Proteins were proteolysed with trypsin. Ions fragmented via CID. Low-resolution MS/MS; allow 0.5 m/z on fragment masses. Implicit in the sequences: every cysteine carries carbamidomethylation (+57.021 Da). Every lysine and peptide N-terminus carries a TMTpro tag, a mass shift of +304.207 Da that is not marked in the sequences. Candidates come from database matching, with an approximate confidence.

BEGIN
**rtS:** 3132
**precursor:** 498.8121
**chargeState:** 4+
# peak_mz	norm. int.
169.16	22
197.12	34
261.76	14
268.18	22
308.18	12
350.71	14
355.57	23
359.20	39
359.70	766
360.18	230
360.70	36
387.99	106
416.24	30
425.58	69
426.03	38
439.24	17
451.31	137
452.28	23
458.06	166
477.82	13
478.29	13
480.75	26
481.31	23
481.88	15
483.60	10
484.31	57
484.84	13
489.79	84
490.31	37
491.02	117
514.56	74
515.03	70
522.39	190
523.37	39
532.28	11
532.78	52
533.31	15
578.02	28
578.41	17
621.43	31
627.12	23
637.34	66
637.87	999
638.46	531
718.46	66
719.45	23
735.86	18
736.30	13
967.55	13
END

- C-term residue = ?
  K (lysine).

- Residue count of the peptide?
  Its length is 10 residues.

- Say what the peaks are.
  y4++	359.70
y5++	416.24
y1	451.31
y1 M+1	452.28
b3++	484.31
y2	522.39
y2 M+1	523.37
b4++	532.78
y3	621.43
b6++	637.87
y4	718.46
y4 M+1	719.45

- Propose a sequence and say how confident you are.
  DKDPPIPVAK
Certainty: almost certain, 99%

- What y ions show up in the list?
  y1, y2, y3, y4 and y5.